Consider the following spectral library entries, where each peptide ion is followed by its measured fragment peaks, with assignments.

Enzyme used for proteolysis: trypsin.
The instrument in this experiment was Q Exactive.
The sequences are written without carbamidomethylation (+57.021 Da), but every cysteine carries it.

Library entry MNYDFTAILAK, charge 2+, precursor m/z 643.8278
mz: 102.055, int: 3;
mz: 104.053, int: 100 [imm(M)];
mz: 110.072, int: 7;
mz: 111.959, int: 4;
mz: 117.037, int: 5;
mz: 120.081, int: 36 [imm(F)];
mz: 125.071, int: 3;
mz: 129.102, int: 42 [y1-H2O];
mz: 130.087, int: 14 [y1-NH3];
mz: 132.102, int: 3;
mz: 136.076, int: 44 [imm(Y)];
mz: 143.118, int: 4;
mz: 146.060, int: 2;
mz: 147.113, int: 27 [y1];
mz: 149.073, int: 2;
mz: 157.098, int: 6;
mz: 157.134, int: 12;
mz: 159.059, int: 3;
mz: 171.113, int: 8;
mz: 173.092, int: 5;
mz: 181.061, int: 3;
mz: 183.114, int: 3;
mz: 185.129, int: 31;
mz: 185.165, int: 4;
mz: 189.123, int: 4;
mz: 198.088, int: 3;
mz: 199.180, int: 8;
mz: 200.139, int: 8 [y2-H2O];
mz: 201.070, int: 37;
mz: 201.124, int: 5 [y2-NH3];
mz: 207.114, int: 11;
mz: 213.162, int: 4;
mz: 218.096, int: 3 [a2];
mz: 218.150, int: 19 [y2];
mz: 227.176, int: 8;
mz: 228.135, int: 29;
mz: 229.065, int: 22 [b2-NH3];
mz: 233.093, int: 4;
mz: 235.108, int: 8;
mz: 242.150, int: 67;
mz: 244.091, int: 3;
mz: 246.091, int: 35 [b2];
mz: 250.119, int: 10;
mz: 251.102, int: 2;
mz: 260.106, int: 2;
mz: 261.087, int: 3;
mz: 262.139, int: 4;
mz: 263.102, int: 3;
mz: 265.686, int: 2;
mz: 270.180, int: 10;
mz: 278.114, int: 9;
mz: 279.098, int: 4;
mz: 285.157, int: 2;
mz: 286.176, int: 9 [TAI internal];
mz: 290.810, int: 2;
mz: 296.197, int: 5;
mz: 302.150, int: 15 [FTA-H2O internal];
mz: 302.208, int: 9;
mz: 313.223, int: 58 [y3-H2O];
mz: 320.161, int: 9 [FTA internal];
mz: 331.234, int: 24 [y3];
mz: 341.219, int: 31;
mz: 343.223, int: 2;
mz: 346.139, int: 11;
mz: 364.132, int: 15;
mz: 370.245, int: 4;
mz: 392.128, int: 3 [b3-NH3];
mz: 393.141, int: 3 [NYD internal];
mz: 395.193, int: 2;
mz: 399.243, int: 3;
mz: 405.248, int: 3;
mz: 409.157, int: 2 [b3];
mz: 409.282, int: 2;
mz: 417.176, int: 16;
mz: 426.310, int: 3 [y4-H2O];
mz: 433.245, int: 6 [FTAI internal];
mz: 435.186, int: 15 [DFTA internal];
mz: 444.317, int: 10 [y4];
mz: 467.291, int: 2;
mz: 493.228, int: 2;
mz: 509.209, int: 3;
mz: 515.352, int: 5 [y5];
mz: 520.277, int: 3;
mz: 548.271, int: 9;
mz: 560.269, int: 3;
mz: 580.240, int: 5;
mz: 598.253, int: 4;
mz: 600.273, int: 3;
mz: 616.402, int: 13 [y6];
mz: 618.305, int: 2;
mz: 651.373, int: 3;
mz: 683.437, int: 48;
mz: 685.452, int: 3;
mz: 763.468, int: 12 [y7];
mz: 803.354, int: 3;
mz: 819.563, int: 5;
mz: 853.607, int: 6;
mz: 878.486, int: 6 [y8];
mz: 1041.561, int: 6 [y9];
mz: 1152.749, int: 4
Confidence: 0.99

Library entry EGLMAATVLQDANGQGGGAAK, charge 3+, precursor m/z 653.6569
mz: 101.070, int: 60 [imm(Q)];
mz: 102.055, int: 15 [a1];
mz: 104.053, int: 25 [imm(M)];
mz: 110.071, int: 72;
mz: 119.221, int: 7;
mz: 120.081, int: 79;
mz: 129.102, int: 76 [y1-H2O];
mz: 130.065, int: 8;
mz: 130.086, int: 24 [y1-NH3];
mz: 131.118, int: 9;
mz: 136.076, int: 75;
mz: 141.065, int: 14;
mz: 145.060, int: 10;
mz: 145.097, int: 36 [y3++];
mz: 147.112, int: 66 [y1];
mz: 159.076, int: 15 [a2];
mz: 159.091, int: 12;
mz: 159.660, int: 7;
mz: 169.060, int: 29 [b2-H2O];
mz: 169.134, int: 10;
mz: 171.112, int: 7 [GL internal];
mz: 172.071, int: 8 [NG internal];
mz: 173.091, int: 19 [AT internal];
mz: 173.128, int: 34;
mz: 175.118, int: 60;
mz: 183.112, int: 11;
mz: 185.092, int: 9;
mz: 185.164, int: 11 [VL-CO internal];
mz: 187.070, int: 49 [b2];
mz: 187.143, int: 8;
mz: 200.139, int: 9 [y2-H2O];
mz: 201.123, int: 52 [y2-NH3];
mz: 213.087, int: 12;
mz: 213.160, int: 8 [VL internal];
mz: 215.116, int: 8;
mz: 215.139, int: 28;
mz: 218.149, int: 42 [y2];
mz: 225.123, int: 12;
mz: 242.148, int: 28 [LQ internal];
mz: 243.108, int: 18 [ANG internal];
mz: 244.092, int: 43 [QD internal];
mz: 244.129, int: 17 [AAT internal];
mz: 244.164, int: 19;
mz: 248.160, int: 8;
mz: 254.149, int: 26;
mz: 257.123, int: 12 [GGAA internal];
mz: 272.160, int: 12 [a3];
mz: 282.145, int: 13 [b3-H2O];
mz: 286.146, int: 14 [y7-NH3++];
mz: 300.155, int: 34 [b3];
mz: 314.146, int: 11;
mz: 331.197, int: 7;
mz: 332.133, int: 15;
mz: 337.185, int: 53;
mz: 343.198, int: 9 [AATV internal];
mz: 357.164, int: 23;
mz: 371.165, int: 18 [ANGQ internal];
mz: 403.231, int: 19 [y5];
mz: 413.185, int: 20 [b4-H2O];
mz: 416.300, int: 10;
mz: 442.350, int: 21;
mz: 451.228, int: 25;
mz: 460.250, int: 100 [y6];
mz: 484.219, int: 22 [b5-H2O];
mz: 494.237, int: 17;
mz: 585.261, int: 15;
mz: 638.292, int: 10;
mz: 645.328, int: 71 [y8];
mz: 656.305, int: 33 [b7-H2O];
mz: 657.301, int: 6;
mz: 675.311, int: 11;
mz: 695.862, int: 9;
mz: 720.830, int: 13;
mz: 742.336, int: 18 [y9-NH3];
mz: 755.381, int: 12 [b8-H2O];
mz: 759.367, int: 61 [y9];
mz: 830.406, int: 43 [y10];
mz: 945.437, int: 72 [y11];
mz: 1038.445, int: 12;
mz: 1073.494, int: 17 [y12];
mz: 1240.461, int: 14;
mz: 1306.661, int: 28;
mz: 1423.369, int: 15
Confidence: 0.99

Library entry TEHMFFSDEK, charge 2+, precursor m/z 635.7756
mz: 88.040, int: 2 [imm(D)];
mz: 93.045, int: 1;
mz: 101.072, int: 3;
mz: 102.056, int: 11 [imm(E)];
mz: 104.053, int: 1 [imm(M)];
mz: 110.072, int: 100 [imm(H)];
mz: 112.087, int: 1;
mz: 120.081, int: 13 [imm(F)];
mz: 129.103, int: 51 [y1-H2O];
mz: 130.087, int: 29 [y1-NH3];
mz: 136.076, int: 11;
mz: 138.066, int: 6;
mz: 140.071, int: 6;
mz: 147.113, int: 39 [y1];
mz: 156.077, int: 7;
mz: 157.097, int: 2;
mz: 168.066, int: 6;
mz: 175.119, int: 1;
mz: 181.098, int: 3;
mz: 185.092, int: 4;
mz: 193.109, int: 24;
mz: 195.113, int: 2;
mz: 199.998, int: 6;
mz: 203.067, int: 4 [SD internal];
mz: 203.103, int: 24 [a2];
mz: 221.104, int: 4;
mz: 222.124, int: 3;
mz: 228.134, int: 1;
mz: 231.098, int: 6 [b2];
mz: 235.108, int: 1 [FS internal];
mz: 240.135, int: 18;
mz: 241.112, int: 9 [HM-CO internal];
mz: 245.077, int: 3 [DE internal];
mz: 249.099, int: 12 [EH-H2O internal];
mz: 250.119, int: 1;
mz: 251.122, int: 9 [MF-CO internal];
mz: 258.145, int: 69 [y2-H2O];
mz: 267.109, int: 8 [EH internal];
mz: 267.149, int: 6 [FF-CO internal];
mz: 269.107, int: 39 [HM internal];
mz: 276.156, int: 44 [y2];
mz: 277.094, int: 2;
mz: 279.117, int: 12 [MF internal];
mz: 279.134, int: 1;
mz: 288.110, int: 3;
mz: 292.129, int: 2;
mz: 294.182, int: 1;
mz: 295.104, int: 5;
mz: 295.144, int: 6 [FF internal];
mz: 306.120, int: 10;
mz: 317.146, int: 2;
mz: 324.131, int: 5;
mz: 332.136, int: 2;
mz: 350.148, int: 16 [b3-H2O];
mz: 368.157, int: 83 [b3];
mz: 373.173, int: 2 [y3-H2O];
mz: 380.139, int: 3;
mz: 391.182, int: 11 [y3];
mz: 396.619, int: 1;
mz: 398.168, int: 15;
mz: 416.176, int: 12 [HMF internal];
mz: 423.199, int: 5;
mz: 426.145, int: 7;
mz: 426.184, int: 4 [MFF internal];
mz: 460.205, int: 5 [y4-H2O];
mz: 471.203, int: 9 [a4];
mz: 478.215, int: 27 [y4];
mz: 479.180, int: 4 [FSDE internal];
mz: 481.187, int: 3 [b4-H2O];
mz: 497.203, int: 4 [FFSD internal];
mz: 499.197, int: 22 [b4];
mz: 527.206, int: 1;
mz: 535.250, int: 4;
mz: 535.912, int: 1;
mz: 563.243, int: 6 [HMFF internal];
mz: 573.212, int: 2;
mz: 607.274, int: 5 [y5-H2O];
mz: 609.254, int: 1;
mz: 618.272, int: 4 [a5];
mz: 625.284, int: 36 [y5];
mz: 628.251, int: 5 [b5-H2O];
mz: 632.267, int: 2;
mz: 646.266, int: 21 [b5];
mz: 650.280, int: 2;
mz: 747.292, int: 5;
mz: 754.343, int: 6 [y6-H2O];
mz: 765.300, int: 30;
mz: 772.352, int: 71 [y6];
mz: 775.325, int: 1 [b6-H2O];
mz: 793.335, int: 8 [b6];
mz: 880.373, int: 1 [b7];
mz: 885.382, int: 2 [y7-H2O];
mz: 894.347, int: 9;
mz: 903.393, int: 74 [y7];
mz: 977.375, int: 2 [b8-H2O];
mz: 995.394, int: 8 [b8];
mz: 1022.443, int: 3 [y8-H2O];
mz: 1040.453, int: 71 [y8];
mz: 1205.515, int: 2;
mz: 1270.534, int: 5 [precursor]
Confidence: 0.99

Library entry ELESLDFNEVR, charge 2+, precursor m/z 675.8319
mz: 101.297, int: 1;
mz: 102.056, int: 47 [a1];
mz: 110.072, int: 2;
mz: 112.008, int: 2;
mz: 120.081, int: 21 [imm(F)];
mz: 129.066, int: 5;
mz: 129.102, int: 6;
mz: 130.050, int: 2;
mz: 130.087, int: 2;
mz: 136.076, int: 3;
mz: 141.066, int: 5;
mz: 147.113, int: 3;
mz: 148.060, int: 1;
mz: 155.082, int: 3;
mz: 158.093, int: 6 [y1-NH3];
mz: 159.090, int: 1;
mz: 169.061, int: 2;
mz: 170.118, int: 6;
mz: 171.077, int: 8;
mz: 173.128, int: 15 [SL-CO internal];
mz: 175.119, int: 33 [y1];
mz: 183.112, int: 5 [SL-H2O internal];
mz: 185.165, int: 9;
mz: 189.087, int: 7 [ES-CO internal];
mz: 197.129, int: 61;
mz: 199.072, int: 18 [ES-H2O internal];
mz: 199.177, int: 1;
mz: 201.124, int: 24 [SL internal];
mz: 213.160, int: 6;
mz: 215.139, int: 100 [a2];
mz: 217.082, int: 9 [ES internal];
mz: 225.124, int: 32 [b2-H2O];
mz: 229.118, int: 8 [LD internal];
mz: 233.455, int: 1;
mz: 234.144, int: 2;
mz: 235.108, int: 2 [DF-CO internal];
mz: 243.134, int: 22 [b2];
mz: 244.093, int: 12 [NE internal];
mz: 257.161, int: 2 [y2-NH3];
mz: 262.120, int: 4 [FN internal];
mz: 263.103, int: 2 [DF internal];
mz: 266.151, int: 4;
mz: 268.167, int: 2;
mz: 274.188, int: 28 [y2];
mz: 283.201, int: 2;
mz: 294.145, int: 2;
mz: 311.170, int: 2;
mz: 312.156, int: 4;
mz: 316.151, int: 4 [SLD internal];
mz: 325.148, int: 2 [NEV-H2O internal];
mz: 326.172, int: 3;
mz: 329.184, int: 2;
mz: 335.189, int: 3;
mz: 343.163, int: 4 [NEV internal];
mz: 351.766, int: 2;
mz: 354.166, int: 7 [b3-H2O];
mz: 374.133, int: 3;
mz: 377.140, int: 2;
mz: 391.159, int: 6 [FNE internal];
mz: 403.225, int: 3;
mz: 412.179, int: 2;
mz: 423.189, int: 8;
mz: 441.198, int: 4 [b4-H2O];
mz: 500.247, int: 4 [y4-NH3];
mz: 506.186, int: 2 [DFNE internal];
mz: 517.271, int: 13 [y4];
mz: 587.295, int: 13;
mz: 602.353, int: 27;
mz: 647.313, int: 3 [y5-NH3];
mz: 664.342, int: 73 [y5];
mz: 750.358, int: 8;
mz: 762.339, int: 5 [y6-NH3];
mz: 779.371, int: 86 [y6];
mz: 789.328, int: 3;
mz: 879.402, int: 2;
mz: 892.454, int: 35 [y7];
mz: 961.463, int: 5;
mz: 979.486, int: 74 [y8];
mz: 993.438, int: 4;
mz: 1090.510, int: 8 [y9-H2O];
mz: 1108.527, int: 45 [y9];
mz: 1140.510, int: 10
Confidence: 0.99

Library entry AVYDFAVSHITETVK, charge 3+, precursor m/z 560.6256
mz: 110.071, int: 10 [imm(H)];
mz: 119.049, int: 5;
mz: 120.080, int: 44 [imm(F)];
mz: 129.102, int: 11 [y1-H2O];
mz: 130.086, int: 12 [y1-NH3];
mz: 136.075, int: 80 [imm(Y)];
mz: 143.118, int: 100 [a2];
mz: 147.112, int: 19 [y1];
mz: 171.112, int: 22 [b2];
mz: 173.128, int: 3;
mz: 175.118, int: 2;
mz: 185.164, int: 6;
mz: 187.108, int: 1 [VS internal];
mz: 191.117, int: 5 [FA-CO internal];
mz: 197.103, int: 2 [SH-CO internal];
mz: 197.128, int: 1;
mz: 207.113, int: 3;
mz: 213.159, int: 1;
mz: 219.112, int: 10 [FA internal];
mz: 223.107, int: 3;
mz: 223.155, int: 3 [HI-CO internal];
mz: 225.098, int: 10 [SH internal];
mz: 231.097, int: 2 [TE internal];
mz: 233.092, int: 9;
mz: 235.107, int: 14 [DF-CO internal];
mz: 235.144, int: 3;
mz: 242.149, int: 6;
mz: 246.181, int: 6 [y2];
mz: 251.102, int: 11 [YD-CO internal];
mz: 251.150, int: 3 [HI internal];
mz: 263.102, int: 17 [DF internal];
mz: 279.097, int: 25 [YD internal];
mz: 306.156, int: 1 [VSH-H2O internal];
mz: 314.134, int: 2 [TET-H2O internal];
mz: 320.166, int: 1;
mz: 324.165, int: 3 [VSH internal];
mz: 332.145, int: 2 [TET internal];
mz: 334.138, int: 14 [DFA internal];
mz: 338.181, int: 8 [SHI internal];
mz: 347.228, int: 7 [y3];
mz: 378.166, int: 1 [VYD internal];
mz: 395.204, int: 2 [AVSH internal];
mz: 413.200, int: 1;
mz: 421.217, int: 1;
mz: 426.165, int: 15 [YDF internal];
mz: 427.219, int: 2;
mz: 433.209, int: 1 [DFAV internal];
mz: 437.250, int: 2 [VSHI internal];
mz: 439.229, int: 1 [SHIT internal];
mz: 469.208, int: 1;
mz: 476.272, int: 3 [y4];
mz: 478.273, int: 1;
mz: 480.291, int: 1;
mz: 497.199, int: 5 [YDFA internal];
mz: 508.286, int: 3;
mz: 524.259, int: 1;
mz: 550.262, int: 3;
mz: 568.271, int: 4;
mz: 577.318, int: 16 [y5];
mz: 591.358, int: 1;
mz: 633.302, int: 1;
mz: 651.308, int: 5;
mz: 655.355, int: 1;
mz: 669.320, int: 4;
mz: 673.852, int: 1 [y12++];
mz: 681.352, int: 1;
mz: 690.400, int: 12 [y6];
mz: 720.398, int: 1;
mz: 738.375, int: 1;
mz: 750.379, int: 8;
mz: 768.385, int: 4;
mz: 770.378, int: 2;
mz: 792.367, int: 1;
mz: 820.360, int: 1;
mz: 821.408, int: 3;
mz: 827.460, int: 15 [y7];
mz: 849.446, int: 2;
mz: 896.466, int: 1;
mz: 906.465, int: 10;
mz: 914.491, int: 39 [y8];
mz: 933.444, int: 2;
mz: 1013.559, int: 14 [y9];
mz: 1084.608, int: 10;
mz: 1085.592, int: 2;
mz: 1231.664, int: 10 [y11];
mz: 1247.585, int: 1
Confidence: 0.99

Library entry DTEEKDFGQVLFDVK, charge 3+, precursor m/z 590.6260
mz: 126.054, int: 14;
mz: 129.066, int: 14;
mz: 129.102, int: 100 [y1-H2O];
mz: 130.087, int: 34 [y1-NH3];
mz: 136.076, int: 40;
mz: 144.066, int: 56;
mz: 147.113, int: 58 [y1];
mz: 157.134, int: 10;
mz: 159.092, int: 40;
mz: 171.077, int: 9;
mz: 175.120, int: 16;
mz: 183.150, int: 17;
mz: 185.129, int: 8;
mz: 185.165, int: 10;
mz: 186.087, int: 9;
mz: 187.145, int: 15;
mz: 189.087, int: 43 [a2];
mz: 191.119, int: 16;
mz: 199.072, int: 18 [b2-H2O];
mz: 199.952, int: 20;
mz: 201.124, int: 17;
mz: 204.135, int: 15;
mz: 213.160, int: 15;
mz: 215.139, int: 36;
mz: 217.082, int: 24 [b2];
mz: 219.113, int: 10;
mz: 223.156, int: 8;
mz: 228.171, int: 7 [y2-H2O];
mz: 233.165, int: 19;
mz: 235.108, int: 14;
mz: 240.135, int: 19;
mz: 241.083, int: 6;
mz: 243.135, int: 8;
mz: 246.181, int: 85 [y2];
mz: 251.151, int: 11;
mz: 258.109, int: 5;
mz: 259.093, int: 6;
mz: 261.160, int: 19;
mz: 263.103, int: 16;
mz: 268.992, int: 5;
mz: 269.124, int: 14;
mz: 279.135, int: 6;
mz: 297.119, int: 22;
mz: 310.104, int: 6;
mz: 314.172, int: 6;
mz: 328.115, int: 11 [b3-H2O];
mz: 332.197, int: 9;
mz: 361.209, int: 22 [y3];
mz: 376.187, int: 48 [LFD internal];
mz: 401.167, int: 8;
mz: 408.226, int: 7;
mz: 416.195, int: 5;
mz: 447.262, int: 6;
mz: 451.268, int: 6;
mz: 467.260, int: 17;
mz: 469.740, int: 7;
mz: 475.257, int: 7 [VLFD internal];
mz: 484.208, int: 17;
mz: 508.278, int: 61 [y4];
mz: 525.255, int: 8;
mz: 534.256, int: 14;
mz: 559.252, int: 7;
mz: 565.248, int: 16;
mz: 576.278, int: 6;
mz: 594.288, int: 8;
mz: 608.306, int: 7;
mz: 621.362, int: 93 [y5];
mz: 624.299, int: 6;
mz: 633.321, int: 20;
mz: 670.283, int: 5;
mz: 682.330, int: 5;
mz: 700.280, int: 12 [b6-H2O];
mz: 705.318, int: 11;
mz: 710.328, int: 5;
mz: 718.290, int: 17 [b6];
mz: 720.432, int: 41 [y6];
mz: 721.362, int: 8;
mz: 723.337, int: 5;
mz: 737.343, int: 8;
mz: 746.406, int: 9;
mz: 752.394, int: 60;
mz: 775.388, int: 42;
mz: 810.378, int: 17;
mz: 816.354, int: 5;
mz: 822.402, int: 7;
mz: 832.389, int: 5;
mz: 848.488, int: 5 [y7];
mz: 886.354, int: 5;
mz: 888.478, int: 8 [y8-NH3];
mz: 905.510, int: 9 [y8];
mz: 922.390, int: 5;
mz: 935.495, int: 5;
mz: 938.472, int: 94;
mz: 997.499, int: 10;
mz: 1032.428, int: 5 [b9-H2O];
mz: 1050.438, int: 5 [b9];
mz: 1067.514, int: 26;
mz: 1167.607, int: 8 [y10];
mz: 1180.597, int: 27;
mz: 1505.401, int: 6
Confidence: 0.99